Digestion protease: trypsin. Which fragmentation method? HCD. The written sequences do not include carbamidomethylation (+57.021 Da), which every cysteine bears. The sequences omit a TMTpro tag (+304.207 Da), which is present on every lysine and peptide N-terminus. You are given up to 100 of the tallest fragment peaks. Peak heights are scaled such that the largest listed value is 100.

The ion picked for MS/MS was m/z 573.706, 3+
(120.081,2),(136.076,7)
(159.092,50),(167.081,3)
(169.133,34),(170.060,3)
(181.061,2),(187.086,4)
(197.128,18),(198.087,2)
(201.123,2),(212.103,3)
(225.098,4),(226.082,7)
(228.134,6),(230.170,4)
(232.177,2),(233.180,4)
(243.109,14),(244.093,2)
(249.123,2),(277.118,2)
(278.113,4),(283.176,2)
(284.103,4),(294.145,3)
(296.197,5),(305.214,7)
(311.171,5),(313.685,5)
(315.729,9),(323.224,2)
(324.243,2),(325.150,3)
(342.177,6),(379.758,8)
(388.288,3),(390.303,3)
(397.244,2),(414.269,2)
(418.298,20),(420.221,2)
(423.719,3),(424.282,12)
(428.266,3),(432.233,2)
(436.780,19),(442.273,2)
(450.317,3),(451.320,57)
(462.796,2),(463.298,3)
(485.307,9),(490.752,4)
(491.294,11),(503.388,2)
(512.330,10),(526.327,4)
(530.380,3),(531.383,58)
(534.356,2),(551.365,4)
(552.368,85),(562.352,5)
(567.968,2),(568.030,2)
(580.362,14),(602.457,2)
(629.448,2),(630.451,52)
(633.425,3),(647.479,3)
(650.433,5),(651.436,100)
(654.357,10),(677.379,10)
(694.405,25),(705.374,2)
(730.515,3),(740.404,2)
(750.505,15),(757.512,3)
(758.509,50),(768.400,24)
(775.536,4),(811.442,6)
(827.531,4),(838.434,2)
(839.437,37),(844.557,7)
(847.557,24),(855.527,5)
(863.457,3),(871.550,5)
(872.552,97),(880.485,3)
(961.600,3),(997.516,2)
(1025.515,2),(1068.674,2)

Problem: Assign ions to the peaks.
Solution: y1 451.320 | y2 552.368 | y3 651.436 | y4 750.505 | y5 847.557 | y5++ 424.282 | y6 961.600 | b1 418.298 | b2 531.383 | b3 630.451 | b4 758.509 | b5 872.552 | b7 1068.674 | y2-H2O 534.356 | y3-H2O 633.425 | b5-NH3 855.527 | a1 390.303 | a2 503.388 | a3 602.457 | a4 730.515 | a5 844.557 | p-NH3+++ 568.030 | int. PV-CO 169.133 | int. PV 197.128 | int. VT 201.123 | int. NP 212.103 | int. VQ 228.134 | int. QN 243.109 | int. PVV 296.197 | int. NPV 311.171 | int. VQN 342.177 | int. PVVT 397.244 | tag ion 305.214

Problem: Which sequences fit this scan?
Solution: LIVQNPVVTK, 0.99